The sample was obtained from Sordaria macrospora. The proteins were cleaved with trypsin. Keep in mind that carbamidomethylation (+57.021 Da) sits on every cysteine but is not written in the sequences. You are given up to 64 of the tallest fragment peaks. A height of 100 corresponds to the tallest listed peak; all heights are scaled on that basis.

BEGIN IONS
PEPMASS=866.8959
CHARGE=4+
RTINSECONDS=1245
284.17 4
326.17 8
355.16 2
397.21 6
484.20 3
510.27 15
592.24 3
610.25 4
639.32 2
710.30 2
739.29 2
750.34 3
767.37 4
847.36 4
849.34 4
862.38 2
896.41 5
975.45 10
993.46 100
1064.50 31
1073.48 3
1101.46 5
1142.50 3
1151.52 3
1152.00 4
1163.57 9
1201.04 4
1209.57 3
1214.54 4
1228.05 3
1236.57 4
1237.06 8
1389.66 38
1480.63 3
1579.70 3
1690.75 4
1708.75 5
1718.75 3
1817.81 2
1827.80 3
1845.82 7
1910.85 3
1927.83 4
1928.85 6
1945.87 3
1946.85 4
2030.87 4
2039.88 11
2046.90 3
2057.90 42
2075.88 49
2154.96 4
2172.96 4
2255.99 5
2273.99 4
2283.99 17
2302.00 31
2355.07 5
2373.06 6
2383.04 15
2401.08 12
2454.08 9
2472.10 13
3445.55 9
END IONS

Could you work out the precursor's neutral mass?
M = (m/z − 1.00728) × 4 = 3463.554 Da.

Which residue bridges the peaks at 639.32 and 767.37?
The interval measures 128.05 and matches glutamine (Q), residue mass 128.06.

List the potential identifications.
* EVEHDEQPHIEHVEHTEPEVAPEQEPEHK (firm)

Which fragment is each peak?
y2 at 284.17, y4 at 510.27, y5 at 639.32, y6 at 767.37, y7 at 896.41, y8 at 993.46, y9 at 1064.50, y10 at 1163.57, y12 at 1389.66, b5 at 610.25, b6 at 739.29, b9 at 1101.46, b10 at 1214.54, b12 at 1480.63, b13 at 1579.70, b14 at 1708.75, b15 at 1845.82, b16 at 1946.85, b17 at 2075.88, b18 at 2172.96, b19 at 2302.00, b19(2+) at 1151.52, b20 at 2401.08, b20(2+) at 1201.04, b21 at 2472.10, b21(2+) at 1236.57, y6-NH3 at 750.34, y8-H2O at 975.45, b5-H2O at 592.24, b7-H2O at 849.34, b14-H2O at 1690.75, b15-H2O at 1827.80, b16-H2O at 1928.85, b17-H2O at 2057.90, b18-H2O at 2154.96, b19-H2O at 2283.99, b19-H2O(2+) at 1142.50, b20-H2O at 2383.04, b21-H2O at 2454.08, b21-NH3(2+) at 1228.05, a15 at 1817.81, parent-H2O(4+) at 862.38, int. PEV at 326.17, int. EQP at 355.16, int. PEVA at 397.21, int. PEQE at 484.20, b21(2+) M+1 at 1237.06

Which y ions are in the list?
y2, y4, y5, y6, y7, y8, y9, y10 and y12.